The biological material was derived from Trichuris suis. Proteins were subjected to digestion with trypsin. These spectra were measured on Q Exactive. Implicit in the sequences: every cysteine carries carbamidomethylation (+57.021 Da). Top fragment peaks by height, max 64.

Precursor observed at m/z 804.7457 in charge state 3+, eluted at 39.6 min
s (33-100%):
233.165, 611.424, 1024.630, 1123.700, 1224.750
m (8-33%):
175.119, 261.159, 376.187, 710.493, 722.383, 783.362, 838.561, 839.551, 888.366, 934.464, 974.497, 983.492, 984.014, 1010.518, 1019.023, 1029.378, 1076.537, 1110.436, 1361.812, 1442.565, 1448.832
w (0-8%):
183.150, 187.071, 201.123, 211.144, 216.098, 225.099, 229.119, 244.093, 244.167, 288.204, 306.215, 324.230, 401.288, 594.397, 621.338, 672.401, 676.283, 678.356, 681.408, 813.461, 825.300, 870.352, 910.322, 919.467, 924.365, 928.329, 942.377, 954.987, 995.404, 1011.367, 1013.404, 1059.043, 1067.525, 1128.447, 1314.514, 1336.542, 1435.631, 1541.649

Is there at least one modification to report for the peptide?
No, nothing to report.

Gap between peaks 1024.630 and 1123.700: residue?
The residue mass of valine (V) is 99.068, which matches the gap of 99.070.

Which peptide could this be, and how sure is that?
FLDAGSEDESHTVWQVPILIR (99%)

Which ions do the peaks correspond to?
y1 175.12
y2 288.20
y3 401.29
y5 611.42
y5^2 306.22
y6 710.49
y7 838.56
y8 1024.63
y9 1123.70
y10 1224.75
y11 1361.81
y11^2 681.41
y12 1448.83
y16^2 954.99
y17^2 983.49
y18^2 1019.02
y19^2 1076.54
b2 261.16
b3 376.19
y5-NH3 594.40
y11-H2O^2 672.40
y17-H2O^2 974.50
y18-NH3^2 1010.52
y19-H2O^2 1067.53
a2 233.17
PI-CO internal 183.15
DA internal 187.07
TV internal 201.12
PI internal 211.14
AGS internal 216.10
SH internal 225.10
LD internal 229.12
DAG internal 244.09
PIL internal 324.23

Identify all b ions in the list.
b2 and b3.